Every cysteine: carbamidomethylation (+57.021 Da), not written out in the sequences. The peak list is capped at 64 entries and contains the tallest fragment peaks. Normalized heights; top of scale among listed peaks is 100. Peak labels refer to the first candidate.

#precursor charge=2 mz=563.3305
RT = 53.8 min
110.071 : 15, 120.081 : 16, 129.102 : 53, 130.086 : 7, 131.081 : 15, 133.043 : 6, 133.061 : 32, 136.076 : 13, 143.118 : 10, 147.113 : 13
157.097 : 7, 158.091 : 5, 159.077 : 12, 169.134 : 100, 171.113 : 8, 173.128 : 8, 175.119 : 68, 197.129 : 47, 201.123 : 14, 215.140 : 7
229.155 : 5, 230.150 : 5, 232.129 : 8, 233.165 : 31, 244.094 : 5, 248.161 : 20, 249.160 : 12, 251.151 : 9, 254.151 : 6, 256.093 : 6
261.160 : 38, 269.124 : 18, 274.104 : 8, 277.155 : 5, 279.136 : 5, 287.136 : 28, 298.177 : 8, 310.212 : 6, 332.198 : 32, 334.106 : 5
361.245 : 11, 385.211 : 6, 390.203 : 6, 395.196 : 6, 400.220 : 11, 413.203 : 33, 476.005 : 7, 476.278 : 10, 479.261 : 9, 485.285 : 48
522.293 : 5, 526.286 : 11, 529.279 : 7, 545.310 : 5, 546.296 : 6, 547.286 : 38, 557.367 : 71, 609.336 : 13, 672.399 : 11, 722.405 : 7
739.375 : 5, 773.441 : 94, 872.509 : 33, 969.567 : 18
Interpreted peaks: 129.102 = a(2) | 130.086 = y(1)-NH3 | 147.113 = y(1) | 157.097 = b(2) | 230.150 = y(2)-H2O | 248.161 = y(2) | 254.151 = b(3) | 298.177 = internal PVT | 310.212 = internal PVI | 361.245 = y(3) | 413.203 = internal PVTD | 476.278 = y(9)-H2O++ | 485.285 = y(9)++ | 557.367 = y(5) | 672.399 = y(6) | 773.441 = y(7) | 872.509 = y(8) | 969.567 = y(9)
Best match: GVPVTDPVITK
Est. probability: 99%
Modified residues: none
Formula: C51H88N12O16
Calculated monoisotopic mass: 1124.6441 Da
Precursor mass error: +2.1 ppm
Explained intensity: 38%
Termini: one end was not made by the enzyme

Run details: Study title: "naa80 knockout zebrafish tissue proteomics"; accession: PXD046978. Organism: Danio rerio. The sample: material: gut; genotype: wild type. Digest: trypsin. Instrument used: Orbitrap Exploris 480. Fragmentation used: HCD.